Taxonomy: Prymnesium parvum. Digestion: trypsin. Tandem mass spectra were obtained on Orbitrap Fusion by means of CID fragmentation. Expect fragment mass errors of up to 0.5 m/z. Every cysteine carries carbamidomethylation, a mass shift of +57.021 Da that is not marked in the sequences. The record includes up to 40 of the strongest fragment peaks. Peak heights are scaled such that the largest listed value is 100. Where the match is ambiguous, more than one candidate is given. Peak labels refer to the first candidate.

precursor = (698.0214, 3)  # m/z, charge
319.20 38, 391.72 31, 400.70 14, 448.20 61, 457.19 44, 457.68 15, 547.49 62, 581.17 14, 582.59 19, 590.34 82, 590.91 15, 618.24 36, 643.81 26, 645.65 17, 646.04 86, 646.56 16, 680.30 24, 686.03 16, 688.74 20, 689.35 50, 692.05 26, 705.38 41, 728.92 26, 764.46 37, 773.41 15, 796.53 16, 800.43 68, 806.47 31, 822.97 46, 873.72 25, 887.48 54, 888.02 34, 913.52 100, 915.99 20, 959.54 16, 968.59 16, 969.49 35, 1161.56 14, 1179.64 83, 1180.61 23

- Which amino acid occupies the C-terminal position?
  Arginine, symbol R.

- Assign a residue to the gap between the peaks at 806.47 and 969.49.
  Subtraction gives 163.02, which matches the residue mass of tyrosine (Y) (163.06).

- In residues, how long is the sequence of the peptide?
  20 residues in total.

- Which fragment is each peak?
  319.20 -> y3 +GSR, 448.20 -> y4 +E, 547.49 -> y5 +V, 618.24 -> y6 +A, 705.38 -> y7 +S, 806.47 -> y8 +T, 969.49 -> y9 +Y, 1179.64 -> y11 +PL, 590.34 -> y11(2+), 968.59 -> y19(2+), 800.43 -> b8, 400.70 -> b8(2+), 913.52 -> b9 +L, 457.19 -> b9(2+), 643.81 -> b12(2+) +PLY, 822.97 -> b16(2+), 887.48 -> b17(2+) +E, 915.99 -> b18(2+) +G, 728.92 -> b14-H2O(2+), 764.46 -> b15-H2O(2+), 773.41 -> b15(2+) or y15-H2O(2+), 959.54 -> b19(2+) or y19-H2O(2+), 692.05 -> p-H2O(3+), 1180.61 -> y11 isotope

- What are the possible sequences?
  #1 RADDAVTALPLYTSAVEGSR, probability 99%

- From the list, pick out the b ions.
  b8, b9, b12, b16, b17 and b18.

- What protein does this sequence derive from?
  Uncharacterized protein (AB1Y20_012976, A0AB34IJX0), residues 167 to 186.